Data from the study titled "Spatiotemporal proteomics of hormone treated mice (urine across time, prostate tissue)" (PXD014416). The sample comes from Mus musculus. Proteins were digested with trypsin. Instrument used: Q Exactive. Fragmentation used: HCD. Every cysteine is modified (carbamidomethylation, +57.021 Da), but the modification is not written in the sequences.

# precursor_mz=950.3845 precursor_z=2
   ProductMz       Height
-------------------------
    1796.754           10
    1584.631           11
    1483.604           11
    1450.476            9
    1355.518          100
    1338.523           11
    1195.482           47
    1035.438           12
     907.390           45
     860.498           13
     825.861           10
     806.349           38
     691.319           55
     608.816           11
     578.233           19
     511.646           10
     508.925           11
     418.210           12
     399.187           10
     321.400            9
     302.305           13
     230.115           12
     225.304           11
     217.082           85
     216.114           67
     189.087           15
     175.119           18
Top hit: SEVTQCCQTDLCNER
Match probability: 99%
Modified residues: only the fixed ones
Precursor error: -0.7 ppm
Cleavages seen: 11 of 14
Species: Mus musculus
Neutral mass: 1898.754 Da
Assignments: 1355.518: y10; 217.082: b2; 691.319: y5; 1195.482: y9; 907.390: y7; 806.349: y6; 578.233: y4; 175.119: y1; 189.087: a2; 1035.438: y8; 418.210: y3; 230.115: internal-TQ; 1584.631: y12; 399.187: b4-H2O